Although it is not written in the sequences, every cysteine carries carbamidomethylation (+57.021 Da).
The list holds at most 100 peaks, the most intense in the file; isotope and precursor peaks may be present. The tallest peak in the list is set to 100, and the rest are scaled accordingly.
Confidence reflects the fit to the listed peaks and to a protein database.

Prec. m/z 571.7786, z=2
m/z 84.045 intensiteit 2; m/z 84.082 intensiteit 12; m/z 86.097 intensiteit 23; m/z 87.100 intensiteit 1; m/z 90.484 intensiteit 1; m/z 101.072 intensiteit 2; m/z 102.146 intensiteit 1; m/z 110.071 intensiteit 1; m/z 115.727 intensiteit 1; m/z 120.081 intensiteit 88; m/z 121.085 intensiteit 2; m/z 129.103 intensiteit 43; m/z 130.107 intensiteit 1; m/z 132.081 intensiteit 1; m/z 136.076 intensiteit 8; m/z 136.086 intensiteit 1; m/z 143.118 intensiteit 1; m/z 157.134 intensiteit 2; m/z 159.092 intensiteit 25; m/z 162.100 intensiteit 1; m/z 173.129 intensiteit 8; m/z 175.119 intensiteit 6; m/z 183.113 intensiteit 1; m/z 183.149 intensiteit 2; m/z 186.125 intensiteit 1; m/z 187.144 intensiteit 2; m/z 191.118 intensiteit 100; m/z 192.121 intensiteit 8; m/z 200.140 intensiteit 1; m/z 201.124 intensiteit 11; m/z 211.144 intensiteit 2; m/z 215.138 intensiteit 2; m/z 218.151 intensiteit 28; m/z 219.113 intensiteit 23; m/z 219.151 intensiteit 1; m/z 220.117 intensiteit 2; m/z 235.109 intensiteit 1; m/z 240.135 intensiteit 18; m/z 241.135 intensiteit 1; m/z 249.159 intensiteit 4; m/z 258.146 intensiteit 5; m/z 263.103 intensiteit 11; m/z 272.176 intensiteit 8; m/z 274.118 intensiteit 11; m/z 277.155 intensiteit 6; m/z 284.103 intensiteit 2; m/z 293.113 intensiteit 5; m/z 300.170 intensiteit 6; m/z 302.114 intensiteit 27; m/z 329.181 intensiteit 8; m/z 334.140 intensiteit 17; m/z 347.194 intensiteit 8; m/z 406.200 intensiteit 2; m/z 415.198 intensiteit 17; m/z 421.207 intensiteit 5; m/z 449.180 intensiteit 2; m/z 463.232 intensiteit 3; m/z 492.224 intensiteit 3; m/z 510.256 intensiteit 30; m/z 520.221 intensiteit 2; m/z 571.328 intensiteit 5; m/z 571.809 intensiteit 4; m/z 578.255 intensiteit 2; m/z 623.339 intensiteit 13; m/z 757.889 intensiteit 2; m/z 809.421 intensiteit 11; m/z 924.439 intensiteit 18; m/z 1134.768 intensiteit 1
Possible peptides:
* AFDWIYEKA, 0.99
Theoretical neutral mass: 1141.5444 Da | Precursor error: -1.5 ppm | Share of listed intensity explained: 85% | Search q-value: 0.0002 | Specificity: one end was not made by the enzyme
Peaks accounted for: 84.045 imm E-H2O, 84.082 imm K-NH3, 86.097 imm L/I, 87.100 imm L/I M+1, 120.081 imm F, 121.085 imm F M+1, 136.076 imm Y, 159.092 imm W, 191.118 a2+, 192.121 a2+ M+1, 200.140 y2-H2O+, 201.124 y2-NH3+, 218.151 y2+, 219.113 b2+, 219.151 y2+ M+1, 220.117 b2+ M+1, 235.109 internal-FD-CO, 240.135 internal-EK-H2O, 241.135 internal-EK-H2O M+1, 249.159 internal-IY-CO, 258.146 internal-EK, 263.103 internal-FD, 272.176 internal-WI-CO, 274.118 internal-DW-CO, 277.155 internal-IY, 293.113 internal-YE, 300.170 internal-WI, 302.114 internal-DW, 329.181 y3-H2O+, 334.140 b3+, 347.194 y3+, 406.200 internal-IYE, 415.198 internal-DWI, 421.207 internal-YEK, 449.180 internal-FDW, 463.232 internal-WIY, 492.224 a4+, 510.256 y4+, 520.221 b4+, 623.339 y5+, 809.421 y6+, 924.439 y7+

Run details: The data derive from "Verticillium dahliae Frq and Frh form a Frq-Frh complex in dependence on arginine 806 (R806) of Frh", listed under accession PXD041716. Species: Verticillium dahliae JR2. The study tests whether the clock proteins Frq and Frh of the plant pathogenic fungus Verticillium dahliae form a complex, and whether this depends on arginine 806 of Frh. GFP pull-downs from strains expressing Frh-GFP or Frh(R806H)-GFP were compared with a wild-type control carrying free GFP, in three biological replicates. Recorded for this sample: strain: JR2; material: mycelium; medium: simulated xylem medium; time: 2 days; extract: GFP pull-down eluate. The peptides come from proteins digested with trypsin. Mass spectrometer used: Q Exactive HF. Peaks come from MaxQuant's processed lists, in which most multiply charged fragments are given as 1+.